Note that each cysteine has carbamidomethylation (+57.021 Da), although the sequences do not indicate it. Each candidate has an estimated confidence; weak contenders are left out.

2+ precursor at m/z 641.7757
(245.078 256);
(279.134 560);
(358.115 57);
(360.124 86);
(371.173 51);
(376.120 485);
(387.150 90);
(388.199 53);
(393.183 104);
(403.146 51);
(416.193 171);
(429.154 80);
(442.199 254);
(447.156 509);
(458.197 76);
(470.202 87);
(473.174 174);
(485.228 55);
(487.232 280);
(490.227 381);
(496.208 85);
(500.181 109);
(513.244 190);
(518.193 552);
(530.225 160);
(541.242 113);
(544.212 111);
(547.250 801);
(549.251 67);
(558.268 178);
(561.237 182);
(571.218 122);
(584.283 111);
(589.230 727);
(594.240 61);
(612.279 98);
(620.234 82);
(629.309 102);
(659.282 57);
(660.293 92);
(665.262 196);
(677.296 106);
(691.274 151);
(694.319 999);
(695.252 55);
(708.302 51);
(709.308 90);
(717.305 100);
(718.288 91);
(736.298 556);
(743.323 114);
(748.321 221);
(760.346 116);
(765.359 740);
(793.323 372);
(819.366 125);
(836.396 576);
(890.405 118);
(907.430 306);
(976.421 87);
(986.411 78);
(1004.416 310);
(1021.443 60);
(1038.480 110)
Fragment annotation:
mz,ion
245.078,b(2)+
279.134,y(2)+
376.120,b(3)+
393.183,y(3)+
416.193,int. FGPN
447.156,b(4)+
490.227,y(4)+
500.181,b(5)-H2O+
518.193,b(5)+
530.225,y(5)-NH3+
547.250,y(5)+
561.237,a(6)+
571.218,b(6)-H2O+
589.230,b(6)+
677.296,y(6)-NH3+
694.319,y(6)+
708.302,a(7)+
718.288,b(7)-H2O+
736.298,b(7)+
748.321,y(7)-NH3+
765.359,y(7)+
793.323,b(8)+
819.366,y(8)-NH3+
836.396,y(8)+
890.405,y(9)-NH3+
907.430,y(9)+
976.421,a(10)+
986.411,b(10)-H2O+
1004.416,b(10)+
1021.443,y(10)-NH3+
1038.480,y(10)+
Top hit: DEMAAAFGPNPY 0.99
Theoretical neutral mass: 1281.5336 Da | Precursor mass error: +2.5 ppm | Intensity explained: 74% | Neutral mass: 1281.537 Da | Residues whose order the peaks leave open: D1-E2, P11-Y12

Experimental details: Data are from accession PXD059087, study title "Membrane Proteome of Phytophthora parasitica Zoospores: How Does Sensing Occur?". Species: Phytophthora nicotianae. Recorded for this sample: material: zoospore cell body membrane fraction; time: zoospore stage; medium: V8 liquid medium, then 2% water agar for 7 days, zoospores released in water; extract: membrane-enriched (Mem-PER), SDS-PAGE gel band in-gel tryptic digest. Proteins were proteolysed with trypsin. Acquisition instrument: timsTOF Pro.